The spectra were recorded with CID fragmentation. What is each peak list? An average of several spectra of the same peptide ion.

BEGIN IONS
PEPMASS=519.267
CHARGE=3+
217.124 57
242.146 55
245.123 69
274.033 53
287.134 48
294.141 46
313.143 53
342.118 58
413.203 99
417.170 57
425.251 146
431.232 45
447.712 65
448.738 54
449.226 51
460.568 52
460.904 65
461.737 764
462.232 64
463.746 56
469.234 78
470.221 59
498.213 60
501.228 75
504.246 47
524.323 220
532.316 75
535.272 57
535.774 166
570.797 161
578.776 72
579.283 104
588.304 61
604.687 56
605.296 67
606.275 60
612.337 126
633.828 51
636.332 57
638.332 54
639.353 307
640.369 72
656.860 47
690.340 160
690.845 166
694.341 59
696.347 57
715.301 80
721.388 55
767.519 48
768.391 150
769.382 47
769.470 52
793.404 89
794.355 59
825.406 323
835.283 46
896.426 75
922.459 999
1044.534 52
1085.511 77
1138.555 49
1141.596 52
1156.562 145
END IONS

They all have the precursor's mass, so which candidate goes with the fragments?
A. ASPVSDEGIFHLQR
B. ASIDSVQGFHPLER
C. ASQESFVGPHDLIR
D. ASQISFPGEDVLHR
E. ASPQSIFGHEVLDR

D

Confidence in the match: firm, 99%
Annotation:
ion	m/z
internal QI	242.146
internal FP	245.123
b3	287.134
y7^2	413.203
y3	425.251
y8^2	461.737
y8^2 13C	462.232
b5-H2O	469.234
b5-NH3	470.221
internal PGEDV	498.213
y4	524.323
y9^2	535.272
y10^2	578.776
y5	639.353
y12-H2O^2	690.340
y12-NH3^2	690.845
y6	768.391
y6 13C	769.382
y7	825.406
y8	922.459
y10-H2O	1138.555
y10	1156.562